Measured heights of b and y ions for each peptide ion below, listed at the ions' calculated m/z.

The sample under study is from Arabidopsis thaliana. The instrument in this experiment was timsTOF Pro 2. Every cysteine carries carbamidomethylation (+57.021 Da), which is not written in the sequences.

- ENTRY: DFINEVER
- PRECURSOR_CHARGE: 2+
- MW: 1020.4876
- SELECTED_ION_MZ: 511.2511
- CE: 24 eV
263.103 [595] b2
376.187 [48] b3
403.230 [537] y3
532.273 [436] y4
646.315 [999] y5
759.400 [430] y6

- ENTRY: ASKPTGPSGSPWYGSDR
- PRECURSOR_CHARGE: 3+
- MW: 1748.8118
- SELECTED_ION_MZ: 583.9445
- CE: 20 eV
434.199 [951] y4
440.701 [643] y7^2
512.728 [845] y9^2
597.263 [624] y5
783.342 [500] y6
783.400 [663] b9
870.432 [999] b10
880.395 [202] y7
1111.480 [672] y10

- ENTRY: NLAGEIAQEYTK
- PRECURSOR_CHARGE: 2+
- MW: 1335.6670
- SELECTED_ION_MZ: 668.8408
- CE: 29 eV
299.171 [917] b3
411.224 [409] y3
485.235 [954] b5
540.266 [763] y4
669.357 [881] b7
739.362 [590] y6
852.446 [999] y7
981.489 [708] y8
1038.510 [200] y9
1109.547 [563] y10

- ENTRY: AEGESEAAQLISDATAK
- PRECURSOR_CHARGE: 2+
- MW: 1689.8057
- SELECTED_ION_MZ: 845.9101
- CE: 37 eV
390.235 [615] y4
592.294 [471] y6
674.263 [547] b7
818.462 [980] y8
946.520 [778] y9
1017.557 [817] y10
1088.595 [999] y11

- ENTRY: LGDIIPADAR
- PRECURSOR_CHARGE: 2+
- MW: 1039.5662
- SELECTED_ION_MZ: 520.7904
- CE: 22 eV
286.140 [234] b3
361.183 [264] y3
399.224 [183] b4
512.308 [435] b5
529.273 [999] y5
609.361 [301] b6
642.357 [270] y6
755.441 [134] y7
795.425 [187] b8
870.468 [190] y8
927.489 [201] y9

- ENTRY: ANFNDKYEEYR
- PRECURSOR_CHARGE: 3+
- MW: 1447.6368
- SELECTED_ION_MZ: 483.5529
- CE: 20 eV
338.182 [663] y2
467.225 [391] y3
501.730 [628] y7^2
558.751 [955] y8^2
562.226 [99] b5
596.267 [435] y4
632.286 [549] y9^2
689.307 [495] y10^2
690.321 [999] b6
759.331 [297] y5

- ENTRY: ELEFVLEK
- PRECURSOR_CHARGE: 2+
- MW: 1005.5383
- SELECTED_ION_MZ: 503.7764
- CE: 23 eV
243.134 [853] b2
389.239 [777] y3
488.308 [659] y4
618.313 [590] b5
635.376 [680] y5
764.419 [465] y6
877.503 [999] y7

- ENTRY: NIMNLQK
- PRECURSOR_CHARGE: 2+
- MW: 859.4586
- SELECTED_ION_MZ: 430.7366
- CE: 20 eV
388.255 [621] y3
473.218 [492] b4
502.298 [642] y4
586.302 [871] b5
633.339 [999] y5
714.360 [557] b6